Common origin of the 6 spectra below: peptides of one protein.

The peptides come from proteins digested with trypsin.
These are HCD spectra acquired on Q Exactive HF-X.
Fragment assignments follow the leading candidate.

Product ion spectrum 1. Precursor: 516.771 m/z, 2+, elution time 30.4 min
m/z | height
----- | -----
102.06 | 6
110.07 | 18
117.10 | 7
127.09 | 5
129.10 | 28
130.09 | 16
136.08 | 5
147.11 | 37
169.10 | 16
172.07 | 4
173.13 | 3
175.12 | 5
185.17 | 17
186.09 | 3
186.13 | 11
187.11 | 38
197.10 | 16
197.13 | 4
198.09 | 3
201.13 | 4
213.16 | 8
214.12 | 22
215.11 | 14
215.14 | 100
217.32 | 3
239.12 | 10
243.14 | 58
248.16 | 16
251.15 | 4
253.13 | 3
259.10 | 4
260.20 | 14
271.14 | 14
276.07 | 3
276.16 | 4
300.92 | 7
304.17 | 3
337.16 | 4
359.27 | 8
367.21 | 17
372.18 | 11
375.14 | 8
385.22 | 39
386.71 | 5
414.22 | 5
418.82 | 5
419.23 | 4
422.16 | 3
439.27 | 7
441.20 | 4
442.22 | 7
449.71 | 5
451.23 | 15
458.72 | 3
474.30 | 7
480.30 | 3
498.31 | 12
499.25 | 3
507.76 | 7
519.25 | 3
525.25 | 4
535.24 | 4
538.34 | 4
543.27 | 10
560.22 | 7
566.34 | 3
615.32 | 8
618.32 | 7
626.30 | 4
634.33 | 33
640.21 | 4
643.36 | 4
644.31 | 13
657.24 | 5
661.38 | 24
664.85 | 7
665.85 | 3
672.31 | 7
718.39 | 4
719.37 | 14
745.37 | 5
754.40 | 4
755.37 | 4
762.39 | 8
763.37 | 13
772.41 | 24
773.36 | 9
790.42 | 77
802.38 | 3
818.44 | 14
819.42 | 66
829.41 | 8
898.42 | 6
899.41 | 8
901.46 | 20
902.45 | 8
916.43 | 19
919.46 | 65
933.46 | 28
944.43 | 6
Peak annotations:
819.42,y7
147.11,y1
634.33,y5
129.10,y1-H2O
933.46,y8
214.12,b2
916.43,y8-NH3
197.10,b2-NH3
130.09,y1-NH3
260.20,y2
271.14,b3
186.13,a2
359.27,y3
375.14,int C[Carbamidomethyl]DV
762.39,y6
474.30,y4
507.76,p-H2O^2
745.37,y6-NH3
657.24,b6-NH3
802.38,y7-NH3
253.13,b3-H2O
Sequences that fit:
#1 VNGQC[Carbamidomethyl]DVLK (secure)
Another precursor seems to contribute: IEEYIHTK, charge 2, m/z 516.78; its peaks: b2 243.14, y2 248.16, b3 372.18, y3 385.22, y4 498.31, b4 535.24, y5 661.38, y6 790.42, y7 919.46

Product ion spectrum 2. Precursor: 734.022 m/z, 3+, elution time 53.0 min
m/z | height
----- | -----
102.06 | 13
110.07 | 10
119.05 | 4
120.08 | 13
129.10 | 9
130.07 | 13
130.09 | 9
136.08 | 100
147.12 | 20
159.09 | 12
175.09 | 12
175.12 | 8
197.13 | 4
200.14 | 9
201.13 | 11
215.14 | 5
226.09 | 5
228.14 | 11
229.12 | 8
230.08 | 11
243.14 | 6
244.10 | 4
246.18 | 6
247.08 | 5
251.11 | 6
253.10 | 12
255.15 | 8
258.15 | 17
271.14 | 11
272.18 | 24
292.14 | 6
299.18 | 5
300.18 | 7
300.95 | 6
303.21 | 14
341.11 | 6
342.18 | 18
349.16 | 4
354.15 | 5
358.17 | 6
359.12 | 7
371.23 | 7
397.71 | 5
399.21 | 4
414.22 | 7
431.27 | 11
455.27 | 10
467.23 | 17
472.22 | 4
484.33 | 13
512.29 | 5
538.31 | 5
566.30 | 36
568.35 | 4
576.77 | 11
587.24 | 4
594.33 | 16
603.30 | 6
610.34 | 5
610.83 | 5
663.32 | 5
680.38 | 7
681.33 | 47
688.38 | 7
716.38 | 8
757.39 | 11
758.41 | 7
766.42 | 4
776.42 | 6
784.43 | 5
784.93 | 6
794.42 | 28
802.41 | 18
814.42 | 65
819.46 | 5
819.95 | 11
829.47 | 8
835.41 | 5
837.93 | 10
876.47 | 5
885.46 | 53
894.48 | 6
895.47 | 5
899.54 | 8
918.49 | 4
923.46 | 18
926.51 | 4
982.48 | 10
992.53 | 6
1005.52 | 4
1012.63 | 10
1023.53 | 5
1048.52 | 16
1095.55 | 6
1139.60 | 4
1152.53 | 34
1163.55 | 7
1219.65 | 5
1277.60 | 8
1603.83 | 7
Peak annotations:
136.08,immonium Y
814.42,y7
885.46,y8
681.33,b6
566.30,b5
1152.53,b10
794.42,b7
147.12,y1
923.46,b8
467.23,b4
594.33,y5
1048.52,y9
303.21,y3
102.06,immonium E
253.10,b2
230.08,int ND
201.13,int DL-CO
757.39,y6
576.77,b10^2
431.27,y4
110.07,immonium H
130.09,y1-NH3
129.10,y1-H2O
1277.60,y11
229.12,int DL
359.12,int END
1163.55,y10
341.11,int END-H2O
358.17,int DLE
246.18,y2
226.09,int EN-H2O
538.31,a5
215.14,int TL
354.15,b3
663.32,b6-H2O
895.47,a8
397.71,b7^2
197.13,int TL-H2O
244.10,int EN
349.16,int YQG
766.42,a7
Sequences that fit:
#1 HDTLVDLENDYAGYYQGVK (secure)
Another precursor seems to contribute: TGVLLFM[Oxidation]GAGDIQK, charge 2, m/z 733.40; its peaks: b3 258.15, b4 371.23, y8 835.41, y9 982.48

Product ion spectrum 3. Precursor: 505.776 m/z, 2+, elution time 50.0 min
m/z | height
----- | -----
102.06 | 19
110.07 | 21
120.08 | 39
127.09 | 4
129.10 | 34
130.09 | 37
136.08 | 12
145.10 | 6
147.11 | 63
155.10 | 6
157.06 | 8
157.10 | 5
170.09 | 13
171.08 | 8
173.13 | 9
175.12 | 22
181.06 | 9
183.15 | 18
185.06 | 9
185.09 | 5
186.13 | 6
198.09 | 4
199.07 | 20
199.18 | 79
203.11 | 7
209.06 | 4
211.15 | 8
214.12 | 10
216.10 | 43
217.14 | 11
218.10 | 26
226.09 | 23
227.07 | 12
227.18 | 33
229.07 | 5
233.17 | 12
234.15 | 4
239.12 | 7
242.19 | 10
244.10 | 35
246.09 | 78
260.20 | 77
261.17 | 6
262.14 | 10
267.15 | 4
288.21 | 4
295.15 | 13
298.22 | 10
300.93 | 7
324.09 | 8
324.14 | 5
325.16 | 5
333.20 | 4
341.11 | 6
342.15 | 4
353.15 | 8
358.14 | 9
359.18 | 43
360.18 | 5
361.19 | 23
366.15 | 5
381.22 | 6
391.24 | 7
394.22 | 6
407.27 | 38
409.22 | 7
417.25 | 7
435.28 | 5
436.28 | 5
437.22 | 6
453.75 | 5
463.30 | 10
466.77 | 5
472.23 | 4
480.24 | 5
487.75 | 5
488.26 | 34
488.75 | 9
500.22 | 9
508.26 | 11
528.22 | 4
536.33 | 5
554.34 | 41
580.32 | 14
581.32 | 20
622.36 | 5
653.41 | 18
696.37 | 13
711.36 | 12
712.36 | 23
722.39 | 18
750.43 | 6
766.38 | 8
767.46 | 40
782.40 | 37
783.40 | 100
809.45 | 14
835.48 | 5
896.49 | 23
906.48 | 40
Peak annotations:
260.20,y2
147.11,y1
216.10,a2
554.34,y4
767.46,y6
120.08,immonium F
407.27,y3
130.09,y1-NH3
244.10,b2
129.10,y1-H2O
361.19,int NVF
226.09,b2-H2O
102.06,immonium E
653.41,y5
227.07,b2-NH3
508.26,int NVFF
242.19,y2-H2O
358.14,b3
394.22,int VFF
341.11,b3-NH3
750.43,y6-NH3
Sequences that fit:
#1 NENVFFIK (secure)
Another precursor seems to contribute: LLAMYLER, charge 2, m/z 504.79; its peaks: y1 175.12, b2 227.18, b3 298.22, y3 417.25, y4 580.32, y5 711.36, y6 782.40

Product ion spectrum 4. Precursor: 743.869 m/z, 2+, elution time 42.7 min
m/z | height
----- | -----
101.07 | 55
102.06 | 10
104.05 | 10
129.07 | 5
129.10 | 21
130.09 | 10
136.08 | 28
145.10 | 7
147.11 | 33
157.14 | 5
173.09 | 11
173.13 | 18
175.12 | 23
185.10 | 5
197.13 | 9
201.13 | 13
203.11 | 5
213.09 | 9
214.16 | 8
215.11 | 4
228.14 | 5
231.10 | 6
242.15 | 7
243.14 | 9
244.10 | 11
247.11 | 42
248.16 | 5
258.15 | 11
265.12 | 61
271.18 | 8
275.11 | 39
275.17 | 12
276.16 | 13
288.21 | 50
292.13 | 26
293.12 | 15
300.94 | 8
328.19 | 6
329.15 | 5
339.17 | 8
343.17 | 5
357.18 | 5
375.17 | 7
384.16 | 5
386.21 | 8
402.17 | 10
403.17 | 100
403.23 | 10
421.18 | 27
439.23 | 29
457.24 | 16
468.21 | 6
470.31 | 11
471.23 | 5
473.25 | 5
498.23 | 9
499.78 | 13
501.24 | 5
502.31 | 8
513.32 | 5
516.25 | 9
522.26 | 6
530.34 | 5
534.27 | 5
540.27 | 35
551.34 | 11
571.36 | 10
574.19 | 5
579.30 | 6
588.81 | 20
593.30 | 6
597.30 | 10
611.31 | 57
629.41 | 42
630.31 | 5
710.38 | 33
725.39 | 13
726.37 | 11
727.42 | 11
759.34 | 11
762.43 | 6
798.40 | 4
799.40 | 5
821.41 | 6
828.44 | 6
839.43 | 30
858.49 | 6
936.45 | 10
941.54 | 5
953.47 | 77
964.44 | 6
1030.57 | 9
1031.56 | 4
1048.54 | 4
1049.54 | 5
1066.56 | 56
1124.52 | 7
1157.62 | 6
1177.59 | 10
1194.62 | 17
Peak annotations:
403.17,b3-H2O
953.47,y8
265.12,a2
611.31,y5
1066.56,y9
101.07,immonium Q
275.11,b2-H2O
540.27,y4
147.11,y1
710.38,y6
839.43,y7
439.23,y3
136.08,immonium Y
421.18,b3
292.13,int YQ
129.10,y1-H2O
588.81,y10-H2O^2
1194.62,y10
293.12,b2
276.16,y2
759.34,b6-H2O
173.09,int AT
244.10,int NE
258.15,y2-H2O
130.09,y1-NH3
102.06,a1
936.45,y8-NH3
1177.59,y10-NH3
516.25,b4-H2O
339.17,int LNE-H2O
214.16,int QL-CO
145.10,int AT-CO
242.15,int QL
821.41,y7-H2O
522.26,y4-H2O
593.30,y5-H2O
343.17,int NEV
357.18,int LNE
534.27,b4
1049.54,y9-NH3
228.14,int LN
1048.54,y9-H2O
Sequences that fit:
#1 EYQLNEVATYEK (secure)

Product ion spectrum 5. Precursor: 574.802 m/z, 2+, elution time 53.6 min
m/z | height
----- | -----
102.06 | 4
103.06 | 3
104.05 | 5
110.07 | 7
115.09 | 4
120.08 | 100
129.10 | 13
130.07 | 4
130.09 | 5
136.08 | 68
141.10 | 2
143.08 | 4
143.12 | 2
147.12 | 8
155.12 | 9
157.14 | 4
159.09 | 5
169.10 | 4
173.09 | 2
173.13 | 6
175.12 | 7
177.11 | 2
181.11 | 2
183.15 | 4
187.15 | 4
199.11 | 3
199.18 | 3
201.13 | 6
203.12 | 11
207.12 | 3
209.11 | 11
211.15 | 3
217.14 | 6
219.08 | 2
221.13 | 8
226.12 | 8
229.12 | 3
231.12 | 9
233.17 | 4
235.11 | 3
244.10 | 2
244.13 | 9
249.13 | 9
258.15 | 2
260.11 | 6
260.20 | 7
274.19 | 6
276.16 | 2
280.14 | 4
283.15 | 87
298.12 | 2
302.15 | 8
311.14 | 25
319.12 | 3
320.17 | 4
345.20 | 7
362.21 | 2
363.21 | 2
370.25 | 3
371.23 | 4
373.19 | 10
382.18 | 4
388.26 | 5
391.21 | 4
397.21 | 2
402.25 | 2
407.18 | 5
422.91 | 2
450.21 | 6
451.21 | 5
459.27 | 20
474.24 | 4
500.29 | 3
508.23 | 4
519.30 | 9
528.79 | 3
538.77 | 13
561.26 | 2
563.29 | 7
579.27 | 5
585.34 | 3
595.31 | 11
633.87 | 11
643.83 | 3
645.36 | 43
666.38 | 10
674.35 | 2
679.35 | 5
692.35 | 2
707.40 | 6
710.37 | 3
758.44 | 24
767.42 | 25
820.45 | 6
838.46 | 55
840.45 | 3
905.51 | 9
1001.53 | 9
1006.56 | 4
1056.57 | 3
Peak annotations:
120.08,immonium F
283.15,a2
136.08,immonium Y
838.46,y7
311.14,b2
767.42,y6
129.10,y1-H2O
666.38,y5
249.13,int TF
519.30,y4
231.12,int TF-H2O
1001.53,y8
147.12,y1
302.15,int ATF-H2O
221.13,int TF-CO
260.20,y2
820.45,y7-H2O
260.11,int MQ
130.09,y1-NH3
451.21,int ATFM
388.26,y3
407.18,int FMQ
104.05,immonium M
320.17,int ATF
508.23,int TFMQ
382.18,b3
371.23,y3-NH3
370.25,y3-H2O
207.12,int YA-CO
235.11,int YA
173.09,int AT
Sequences that fit:
#1 FYATFMQIK (secure)

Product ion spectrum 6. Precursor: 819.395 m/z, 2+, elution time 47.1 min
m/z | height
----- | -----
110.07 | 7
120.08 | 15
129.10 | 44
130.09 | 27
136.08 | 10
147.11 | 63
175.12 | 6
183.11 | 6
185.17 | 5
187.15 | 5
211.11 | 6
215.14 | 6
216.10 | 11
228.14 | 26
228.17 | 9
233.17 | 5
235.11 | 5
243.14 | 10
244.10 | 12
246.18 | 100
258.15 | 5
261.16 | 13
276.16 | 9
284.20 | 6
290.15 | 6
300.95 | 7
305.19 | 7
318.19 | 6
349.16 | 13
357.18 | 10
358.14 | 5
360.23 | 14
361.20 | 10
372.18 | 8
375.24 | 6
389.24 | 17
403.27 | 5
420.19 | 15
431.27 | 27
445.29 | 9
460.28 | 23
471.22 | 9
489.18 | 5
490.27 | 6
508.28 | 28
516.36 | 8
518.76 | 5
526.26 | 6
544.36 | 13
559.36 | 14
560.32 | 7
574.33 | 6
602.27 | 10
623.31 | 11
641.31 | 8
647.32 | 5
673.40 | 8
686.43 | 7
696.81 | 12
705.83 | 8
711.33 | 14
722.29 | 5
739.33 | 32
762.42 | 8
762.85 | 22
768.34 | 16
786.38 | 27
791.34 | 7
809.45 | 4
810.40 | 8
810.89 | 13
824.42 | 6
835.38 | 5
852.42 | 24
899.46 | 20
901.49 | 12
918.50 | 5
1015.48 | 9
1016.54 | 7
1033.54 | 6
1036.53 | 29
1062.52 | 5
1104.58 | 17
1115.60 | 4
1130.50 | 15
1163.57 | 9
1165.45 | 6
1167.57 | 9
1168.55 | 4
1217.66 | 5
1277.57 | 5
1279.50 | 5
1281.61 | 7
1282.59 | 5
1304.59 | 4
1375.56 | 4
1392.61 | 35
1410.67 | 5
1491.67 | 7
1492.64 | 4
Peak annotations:
246.18,y2
147.11,y1
129.10,y1-H2O
1392.61,b11
739.33,b6
1036.53,y8
508.28,y4
786.38,y6
130.09,y1-NH3
228.14,b2
852.42,b7
762.85,y12^2
899.46,y7
120.08,immonium F
1130.50,b9
711.33,a6
810.89,p-NH3^2
244.10,int NE
696.81,y11-H2O^2
623.31,y5
216.10,int NE-CO
136.08,immonium Y
602.27,b5
357.18,b3
1015.48,b8
471.22,b4
228.17,y2-H2O
1167.57,y9
641.31,y10^2
705.83,y11^2
810.40,p-H2O^2
1491.67,b12
1281.61,y10
110.07,immonium H
211.11,b2-NH3
824.42,a7
490.27,y4-H2O
358.14,int NEN
1410.67,y11
722.29,b6-NH3
835.38,b7-NH3
1277.57,b10
518.76,y8^2
Sequences that fit:
#1 INENMHIYDFDVK (secure)

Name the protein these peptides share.
Chromosome partition protein Smc (smc, A0A2X0QQ28, Brochothrix thermosphacta).

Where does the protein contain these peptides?
VNGQCDVLK (300-308), NENVFFIK (397-404), HDTLVDLENDYAGYYQGVK (490-508), INENMHIYDFDVK (745-757), EYQLNEVATYEK (911-922), FYATFMQIK (1033-1041).

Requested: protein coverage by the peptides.
6%, that is 70 of 1187 residues.